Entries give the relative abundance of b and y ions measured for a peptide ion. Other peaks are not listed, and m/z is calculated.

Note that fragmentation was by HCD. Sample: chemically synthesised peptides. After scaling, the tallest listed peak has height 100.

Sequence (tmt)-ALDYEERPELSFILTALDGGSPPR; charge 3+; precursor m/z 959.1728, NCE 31
175.119: 14 = y1
301.207: 10 = b1
369.224: 16 = y3
529.318: 48 = b3
553.788: 24 = b7++
570.299: 92 = y6
666.835: 18 = b9++
685.326: 13 = y7
821.424: 31 = b5
840.428: 11 = b12++
896.970: 21 = b13++
963.526: 26 = y18++
970.495: 24 = y10
1004.035: 10 = b15++
1028.047: 53 = y19++
1039.554: 19 = b16++
1083.579: 17 = y11
1153.609: 100 = b18++
1174.100: 53 = y21++
1210.631: 17 = b20++
1254.147: 18 = b21++
1769.943: 11 = y17

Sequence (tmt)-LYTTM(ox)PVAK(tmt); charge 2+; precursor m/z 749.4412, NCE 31
343.254: 60 = b1
376.276: 30 = y1
447.313: 25 = y2
506.318: 44 = b2
546.381: 2 = y3
607.365: 25 = b3
643.434: 100 = y4
708.413: 63 = b4
790.469: 11 = y5
855.448: 28 = b5
891.517: 10 = y6
992.565: 16 = y7
1051.570: 7 = b7
1122.607: 11 = b8
1155.628: 23 = y8

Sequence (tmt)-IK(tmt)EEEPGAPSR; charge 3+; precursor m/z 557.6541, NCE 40
175.119: 56 = y1
262.151: 3 = y2
292.661: 6 = y6++
343.254: 28 = b1
350.760: 9 = b2++
359.204: 20 = y3
415.281: 21 = b3++
430.241: 7 = y4
479.802: 38 = b4++
487.262: 12 = y5
544.324: 52 = b5++
584.315: 100 = y6
592.850: 12 = b6++
621.361: 59 = b7++
656.879: 28 = b8++
664.854: 17 = y10++
700.512: 1 = b2
705.406: 1 = b9++
713.358: 15 = y7
748.922: 14 = b10++
829.555: 1 = b3
842.400: 12 = y8
958.597: 4 = b4
971.443: 8 = y9
1087.640: 6 = b5
1241.714: 1 = b7
1312.751: 2 = b8

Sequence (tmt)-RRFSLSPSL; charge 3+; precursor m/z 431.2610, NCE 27
132.102: 64 = y1
219.134: 4 = y2
316.187: 17 = y3
388.740: 1 = b4++
445.282: 6 = b5++
488.798: 72 = b6++
537.325: 4 = b7++
580.841: 100 = b8++

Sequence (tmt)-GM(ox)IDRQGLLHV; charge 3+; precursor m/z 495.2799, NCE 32
118.086: 3 = y1
255.145: 29 = y2
368.229: 3 = y3
409.723: 2 = b5++
411.751: 4 = y7++
434.227: 2 = b2
502.263: 8 = b7++
538.335: 1 = y5
547.311: 1 = b3
558.805: 44 = b8++
615.347: 100 = b9++
662.338: 2 = b4
683.877: 6 = b10++
1116.603: 1 = b8

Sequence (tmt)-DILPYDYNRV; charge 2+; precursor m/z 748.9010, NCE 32
274.187: 3 = y2
345.197: 52 = b1
388.230: 4 = y3
458.281: 55 = b2
551.294: 100 = y4
571.365: 95 = b3
666.321: 4 = y5
668.418: 3 = b4
690.361: 27 = b9++
829.384: 3 = y6
831.481: 9 = b5
926.437: 54 = y7
946.508: 67 = b6
1039.521: 19 = y8
1109.572: 5 = b7
1152.605: 17 = y9
1223.615: 3 = b8

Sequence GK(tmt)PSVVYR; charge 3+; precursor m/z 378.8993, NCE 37
175.119: 59 = y1
338.182: 18 = y2
415.287: 100 = b2
437.251: 26 = y3
536.319: 32 = y4
623.351: 93 = y5
720.404: 13 = y6